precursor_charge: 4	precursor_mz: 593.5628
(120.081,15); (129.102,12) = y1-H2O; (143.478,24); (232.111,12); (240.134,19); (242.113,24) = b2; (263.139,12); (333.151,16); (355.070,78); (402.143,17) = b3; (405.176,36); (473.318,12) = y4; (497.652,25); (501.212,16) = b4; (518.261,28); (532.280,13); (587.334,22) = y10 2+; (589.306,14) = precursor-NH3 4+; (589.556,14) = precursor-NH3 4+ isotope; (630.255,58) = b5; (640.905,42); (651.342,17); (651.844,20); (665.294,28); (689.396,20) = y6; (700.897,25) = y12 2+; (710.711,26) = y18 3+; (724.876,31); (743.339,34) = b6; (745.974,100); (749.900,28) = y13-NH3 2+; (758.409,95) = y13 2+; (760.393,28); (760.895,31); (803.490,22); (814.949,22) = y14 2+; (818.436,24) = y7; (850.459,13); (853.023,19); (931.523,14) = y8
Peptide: (+26)-SQC(cam)VELIDNINKIESEGLRK, 90%
Modified residues: an acetaldehyde adduct on the N-terminus and carbamidomethylation on C3; Calculated mass: 2370.2213 Da; Explained intensity: 43%; Cleavages seen: 12 of 19; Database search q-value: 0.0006; Protein match: Condensin complex subunit 1 (dpy-28, Q9U2M1); Residues: 1393-1412; Protein's organism: Caenorhabditis elegans; Observed mass: 2370.222 Da; Order not shown by the fragments: S1-Q2, N9-I10, N11-K12, S15-E16, G17-K20

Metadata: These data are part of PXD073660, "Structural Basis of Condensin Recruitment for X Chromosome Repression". Taxonomy: Caenorhabditis elegans. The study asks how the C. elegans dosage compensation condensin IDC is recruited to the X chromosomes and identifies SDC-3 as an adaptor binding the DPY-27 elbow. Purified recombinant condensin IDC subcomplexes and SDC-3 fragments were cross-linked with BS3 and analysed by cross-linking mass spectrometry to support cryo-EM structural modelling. Experimental condition: treatment: BS3 cross-linking; dose: 0.5 mM BS3; extract: in-gel trypsin digest of cross-linked bands. Digestion of the proteins employed trypsin. Measurements were performed with Orbitrap Ascend as the instrument.